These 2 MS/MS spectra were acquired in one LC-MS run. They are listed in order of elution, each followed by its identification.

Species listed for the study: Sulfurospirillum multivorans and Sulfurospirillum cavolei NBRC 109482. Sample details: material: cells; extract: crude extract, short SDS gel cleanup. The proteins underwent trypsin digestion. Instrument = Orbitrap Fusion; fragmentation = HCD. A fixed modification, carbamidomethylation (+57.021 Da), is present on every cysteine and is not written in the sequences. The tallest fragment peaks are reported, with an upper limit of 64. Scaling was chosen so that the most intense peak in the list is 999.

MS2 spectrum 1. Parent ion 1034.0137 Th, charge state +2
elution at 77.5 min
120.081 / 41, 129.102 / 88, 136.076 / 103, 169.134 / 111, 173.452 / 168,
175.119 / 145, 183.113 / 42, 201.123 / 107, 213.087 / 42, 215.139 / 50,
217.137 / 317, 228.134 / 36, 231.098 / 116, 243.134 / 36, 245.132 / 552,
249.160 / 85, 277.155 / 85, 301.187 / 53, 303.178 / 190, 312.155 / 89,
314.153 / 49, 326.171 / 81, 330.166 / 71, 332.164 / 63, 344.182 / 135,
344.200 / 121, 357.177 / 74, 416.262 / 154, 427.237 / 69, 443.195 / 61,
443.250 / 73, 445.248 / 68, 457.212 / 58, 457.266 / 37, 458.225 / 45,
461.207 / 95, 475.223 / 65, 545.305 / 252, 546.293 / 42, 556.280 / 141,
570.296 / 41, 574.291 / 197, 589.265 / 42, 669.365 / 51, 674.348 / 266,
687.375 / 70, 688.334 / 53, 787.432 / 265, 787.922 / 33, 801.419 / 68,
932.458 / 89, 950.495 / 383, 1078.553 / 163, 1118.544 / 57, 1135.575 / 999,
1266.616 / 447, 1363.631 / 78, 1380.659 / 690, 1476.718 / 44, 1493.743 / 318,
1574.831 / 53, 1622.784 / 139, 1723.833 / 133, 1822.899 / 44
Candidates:
1. IMVTELNMGQYLEEIQR (prob. 99%)
Modified residues: none | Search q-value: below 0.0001
Fragment assignments:
y(1) 175.12
y(2) 303.18
y(3) 416.26
y(4) 545.31
y(5) 674.35
y(6) 787.43
y(7) 950.50
y(8) 1078.55
y(9) 1135.58
y(10) 1266.62
y(11) 1380.66
y(12) 1493.74
y(13) 1622.78
y(14) 1723.83
y(15) 1822.90
b(2) 245.13
b(3) 344.20
b(4) 445.25
b(5) 574.29
b(6) 687.38
b(7) 801.42
b(8) 932.46
y(9)-NH3 1118.54
y(11)-NH3 1363.63
y(12)-NH3 1476.72
b(4)-H2O 427.24
b(5)-H2O 556.28
b(6)-H2O 669.37
a(2) 217.14
a(5) 546.29
VT-H2O internal 183.11
VT internal 201.12
TE-H2O internal 213.09
EL-CO internal 215.14
LN internal 228.13
TE internal 231.10
EL internal 243.13
YL-CO internal 249.16
YL internal 277.16
VTE-H2O internal 312.16
MVT-H2O internal 314.15
TEL-H2O internal 326.17
VTE internal 330.17
MVT internal 332.16
TEL internal 344.18
ELN internal 357.18
VTEL internal 443.25
TELN internal 458.23
MVTE internal 461.21
imm(Y) 136.08

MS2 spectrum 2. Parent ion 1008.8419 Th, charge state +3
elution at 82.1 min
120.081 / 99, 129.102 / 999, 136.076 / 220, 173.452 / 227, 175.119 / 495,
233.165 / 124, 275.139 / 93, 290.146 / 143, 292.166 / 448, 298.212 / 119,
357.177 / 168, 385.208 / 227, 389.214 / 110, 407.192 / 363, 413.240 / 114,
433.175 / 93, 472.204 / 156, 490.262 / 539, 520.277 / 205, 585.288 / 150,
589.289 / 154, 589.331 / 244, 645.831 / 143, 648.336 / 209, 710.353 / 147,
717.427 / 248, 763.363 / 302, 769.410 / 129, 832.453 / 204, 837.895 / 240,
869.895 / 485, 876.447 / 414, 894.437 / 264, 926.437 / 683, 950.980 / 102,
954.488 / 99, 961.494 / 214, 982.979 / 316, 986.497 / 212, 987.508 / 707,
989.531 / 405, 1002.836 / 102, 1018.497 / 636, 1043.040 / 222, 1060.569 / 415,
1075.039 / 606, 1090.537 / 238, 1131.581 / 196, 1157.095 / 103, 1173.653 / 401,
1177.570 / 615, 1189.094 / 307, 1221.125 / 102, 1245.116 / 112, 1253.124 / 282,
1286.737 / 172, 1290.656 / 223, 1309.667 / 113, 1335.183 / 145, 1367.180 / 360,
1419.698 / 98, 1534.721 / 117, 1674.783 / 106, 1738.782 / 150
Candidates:
1. YKDLQDIIAILGM(+15.99)DELSEEDKVTVDR (prob. 99%)
Modified residues: oxidation on M13 | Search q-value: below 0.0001
Fragment assignments:
y(1) 175.12
y(2) 290.15
y(3) 389.21
y(4) 490.26
y(5) 589.33
y(6) 717.43
y(7) 832.45
y(8) 961.49
y(9) 1090.54
y(10) 1177.57
y(10)++ 589.29
y(11) 1290.66
y(11)++ 645.83
y(12) 1419.70
y(12)++ 710.35
y(13) 1534.72
y(15) 1738.78
y(15)++ 869.90
y(16)++ 926.44
y(17)++ 982.98
y(18)++ 1018.50
y(19)++ 1075.04
y(20)++ 1131.58
y(21)++ 1189.09
y(22)++ 1253.12
y(23)++ 1309.67
y(24)++ 1367.18
y(25)+++ 954.49
b(2) 292.17
b(3) 407.19
b(4) 520.28
b(5) 648.34
b(6) 763.36
b(7) 876.45
b(8) 989.53
b(9) 1060.57
b(10) 1173.65
b(11) 1286.74
y(15)-CH4SO 1674.78
y(15)-CH4SO++ 837.90
y(16)-CH4SO++ 894.44
y(17)-CH4SO++ 950.98
y(18)-CH4SO++ 986.50
y(19)-CH4SO++ 1043.04
y(21)-CH4SO++ 1157.10
y(22)-CH4SO++ 1221.13
y(24)-CH4SO++ 1335.18
b(2)-NH3 275.14
parent-CH4SO+++ 987.51
parent-H2O+++ 1002.84
IIA internal 298.21
DLQ internal 357.18
DIIA internal 413.24
LGM(+15.99)D internal 433.18
DLQD internal 472.20
imm(Y) 136.08